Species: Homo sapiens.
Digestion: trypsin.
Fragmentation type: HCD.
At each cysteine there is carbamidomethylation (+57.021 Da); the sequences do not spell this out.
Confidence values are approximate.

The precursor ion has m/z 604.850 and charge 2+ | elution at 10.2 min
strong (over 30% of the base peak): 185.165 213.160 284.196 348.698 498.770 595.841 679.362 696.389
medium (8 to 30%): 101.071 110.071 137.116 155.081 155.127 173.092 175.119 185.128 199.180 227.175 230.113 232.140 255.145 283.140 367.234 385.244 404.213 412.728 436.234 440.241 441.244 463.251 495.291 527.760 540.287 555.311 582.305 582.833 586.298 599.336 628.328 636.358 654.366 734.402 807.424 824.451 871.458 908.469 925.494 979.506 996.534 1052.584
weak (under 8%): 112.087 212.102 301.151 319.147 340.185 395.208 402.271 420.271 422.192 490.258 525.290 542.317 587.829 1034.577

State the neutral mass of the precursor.
By the relation M = (m/z − 1.00728) × 2, M is 1207.685 Da.

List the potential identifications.
VLATQPGPGRGR - 90%

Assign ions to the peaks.
101.071 = immonium Q | 112.087 = immonium R-17 | 155.081 = int PG | 173.092 = int AT | 175.119 = y1 | 185.128 = int LA | 185.165 = a2 | 212.102 = int GPG | 213.160 = b2 | 230.113 = int TQ | 232.140 = y2 | 283.140 = int QPG | 284.196 = b3 | 301.151 = int ATQ | 340.185 = y7-17^2 | 348.698 = y7^2 | 367.234 = b4-18 | 385.244 = b4 | 404.213 = y8-17^2 | 412.728 = y8^2 | 463.251 = y9^2 | 490.258 = y10-17^2 | 495.291 = b5-18 | 498.770 = y10^2 | 525.290 = y5-17 | 542.317 = y5 | 555.311 = y11^2 | 582.305 = y6-17 | 595.841 = parent-18^2 | 599.336 = y6 | 679.362 = y7-17 | 696.389 = y7 | 807.424 = y8-17 | 824.451 = y8 | 908.469 = y9-17 | 925.494 = y9 | 979.506 = y10-17 | 996.534 = y10 | 1034.577 = b11

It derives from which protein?
RRP12-like protein (RRP12, Q5JTH9), residues 1129 to 1140.

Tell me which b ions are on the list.
b2, b3, b4 and b11.

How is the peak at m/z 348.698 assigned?
The peak at m/z 348.698 is assigned to y7^2, which represents the last 7 residues (PGPGRGR), charge 2+.

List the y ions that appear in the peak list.
y1, y2, y5, y6, y7, y8, y9, y10 and y11.